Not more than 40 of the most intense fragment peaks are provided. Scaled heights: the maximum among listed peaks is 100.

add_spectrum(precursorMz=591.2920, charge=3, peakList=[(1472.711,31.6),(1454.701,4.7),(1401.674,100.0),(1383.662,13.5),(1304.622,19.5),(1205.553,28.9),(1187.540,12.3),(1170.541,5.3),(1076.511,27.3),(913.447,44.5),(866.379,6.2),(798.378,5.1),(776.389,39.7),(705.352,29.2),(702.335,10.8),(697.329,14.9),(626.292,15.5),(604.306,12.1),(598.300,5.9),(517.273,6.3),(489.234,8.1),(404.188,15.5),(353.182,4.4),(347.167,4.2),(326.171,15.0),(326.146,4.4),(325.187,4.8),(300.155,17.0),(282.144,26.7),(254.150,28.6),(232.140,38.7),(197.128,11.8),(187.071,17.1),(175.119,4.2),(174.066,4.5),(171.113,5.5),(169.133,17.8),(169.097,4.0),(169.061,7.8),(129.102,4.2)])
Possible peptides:
- EGIAPVEYHATSIGN(deam)GR (0.99)
Monoisotopic mass: 1770.8537 Da
Precursor error: +0.3 ppm
Intensity explained: 88%
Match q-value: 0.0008
From protein: Putative Copper resistance D domain protein (NCAV_1576, A0A2K5ASY5)
Observed mass: 1770.854 Da
Residues the ladder does not order: E1-G2
Assignments:
175.119 y1
232.140 y2
347.167 y3
404.188 y4
517.273 y5
604.306 y6
705.352 y7
353.182 y7 2+
776.389 y8
913.447 y9
1076.511 y10
1205.553 y11
1304.622 y12
1401.674 y13
1472.711 y14
187.071 b2
300.155 b3
1187.540 y11-H2O
1383.662 y13-H2O
1454.701 y14-H2O
169.061 b2-H2O
282.144 b3-H2O
169.097 internal AP
169.133 internal PV-CO
171.113 internal GI
197.128 internal PV
326.171 internal PVE
489.234 internal PVEY
626.292 internal PVEYH
697.329 internal PVEYHA

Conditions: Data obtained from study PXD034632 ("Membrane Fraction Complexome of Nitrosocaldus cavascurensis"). The specimen is from Candidatus Nitrosocaldus cavascurensis. Digested with trypsin. The instrument was Q Exactive HF. Peaks come from MaxQuant's processed lists, in which most multiply charged fragments are given as 1+.